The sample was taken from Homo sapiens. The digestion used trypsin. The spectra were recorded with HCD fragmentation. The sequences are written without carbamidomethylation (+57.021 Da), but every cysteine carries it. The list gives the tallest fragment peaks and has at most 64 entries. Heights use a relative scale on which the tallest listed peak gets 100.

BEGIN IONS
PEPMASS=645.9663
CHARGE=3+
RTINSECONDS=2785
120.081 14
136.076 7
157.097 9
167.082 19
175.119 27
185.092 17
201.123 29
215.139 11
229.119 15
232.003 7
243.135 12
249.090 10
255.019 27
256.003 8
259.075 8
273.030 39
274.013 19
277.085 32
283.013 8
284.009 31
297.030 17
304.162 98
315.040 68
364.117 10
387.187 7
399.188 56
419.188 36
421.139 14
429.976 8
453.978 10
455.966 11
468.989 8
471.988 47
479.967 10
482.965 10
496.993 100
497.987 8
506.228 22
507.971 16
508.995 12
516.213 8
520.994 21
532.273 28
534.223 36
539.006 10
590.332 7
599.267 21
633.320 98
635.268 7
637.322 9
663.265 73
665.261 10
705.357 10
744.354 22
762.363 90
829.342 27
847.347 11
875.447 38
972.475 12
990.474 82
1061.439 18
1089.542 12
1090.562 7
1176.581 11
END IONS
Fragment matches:
y1	175.12
y2	304.16
y3	419.19
y4	532.27
y5	633.32
y6	762.36
y7	875.45
y8	990.47
y9	1089.54
y10	1176.58
y11(2+)	637.32
b2	277.09
b3	364.12
b4	421.14
b5	534.22
b6	663.27
b8	847.35
b10	1061.44
y6-18	744.35
b2-18	259.08
b5-18	516.21
b6-64	599.27
b8-18	829.34
a2	249.09
a5	506.23
a6	635.27
internal PS-28	157.10
internal PS-18	167.08
internal PS	185.09
internal DL-28	201.12
internal TL	215.14
internal DL	229.12
internal IE	243.14
internal ESGI	387.19
internal PSVD	399.19
Peptide call: M(ox)ESGIEPSVDLETLDER
How sure: 99%
PTMs: oxidation on M1 | Molecular formula: C79H130N20O34S | Mass error: -0.4 ppm | Share of listed intensity explained: 65% | Species: Homo sapiens